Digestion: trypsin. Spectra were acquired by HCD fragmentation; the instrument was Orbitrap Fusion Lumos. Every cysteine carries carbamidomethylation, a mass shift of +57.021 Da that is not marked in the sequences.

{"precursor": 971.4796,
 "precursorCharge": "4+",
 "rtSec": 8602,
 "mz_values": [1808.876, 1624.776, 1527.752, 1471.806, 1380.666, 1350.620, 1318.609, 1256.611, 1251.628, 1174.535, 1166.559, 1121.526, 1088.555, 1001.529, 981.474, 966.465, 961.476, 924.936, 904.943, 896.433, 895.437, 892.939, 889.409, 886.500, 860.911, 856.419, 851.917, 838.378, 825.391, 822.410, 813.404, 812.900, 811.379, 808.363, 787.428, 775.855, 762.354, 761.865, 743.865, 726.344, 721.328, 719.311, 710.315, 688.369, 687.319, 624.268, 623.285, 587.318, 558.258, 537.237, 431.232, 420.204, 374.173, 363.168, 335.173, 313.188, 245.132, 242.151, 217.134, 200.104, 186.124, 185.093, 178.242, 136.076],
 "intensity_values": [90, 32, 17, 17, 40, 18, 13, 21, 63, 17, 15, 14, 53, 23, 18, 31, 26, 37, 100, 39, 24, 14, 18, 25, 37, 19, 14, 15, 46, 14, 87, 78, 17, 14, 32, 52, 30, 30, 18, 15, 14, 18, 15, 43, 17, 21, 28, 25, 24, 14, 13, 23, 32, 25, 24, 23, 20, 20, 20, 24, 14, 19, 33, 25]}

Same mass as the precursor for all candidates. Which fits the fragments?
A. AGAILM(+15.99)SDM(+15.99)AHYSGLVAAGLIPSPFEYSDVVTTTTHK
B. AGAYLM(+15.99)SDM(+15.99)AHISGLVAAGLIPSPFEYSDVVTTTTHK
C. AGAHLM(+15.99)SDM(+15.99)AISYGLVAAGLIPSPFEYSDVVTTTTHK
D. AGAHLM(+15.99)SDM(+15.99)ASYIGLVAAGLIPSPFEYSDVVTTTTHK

Answer: B
Matched b and y ions: 24 for A, 26 for B, 23 for C and 23 for D.

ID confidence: very strong
Assignments: 136.08 (immonium Y); 185.09 (internal-PS); 200.10 (b3+); 217.13 (internal-PF-CO); 242.15 (internal-VAA); 245.13 (internal-PF); 313.19 (internal-AAGL); 335.17 (a4+); 363.17 (b4+); 374.17 (internal-PFE); 537.24 (internal-PFEY); 558.26 (internal-PSPFE); 587.32 (y5+); 623.29 (b6+); 624.27 (internal-PFEYS); 688.37 (y6+); 710.32 (b7+); 719.31 (b14++); 775.86 (b15++); 787.43 (y7+); 812.90 (y14++); 813.40 (y14++ iso1); 825.39 (b16++); 851.92 (b17-H2O++); 856.42 (y15++); 860.91 (b17++); 886.50 (y8+); 896.43 (b18++); 904.94 (y16++); 924.94 (b19++); 961.48 (y17++); 981.47 (b20++); 1001.53 (y9+); 1088.56 (y10+); 1251.63 (y11+); 1380.67 (y12+); 1527.75 (y13+); 1624.78 (y14+); 1808.88 (y16+)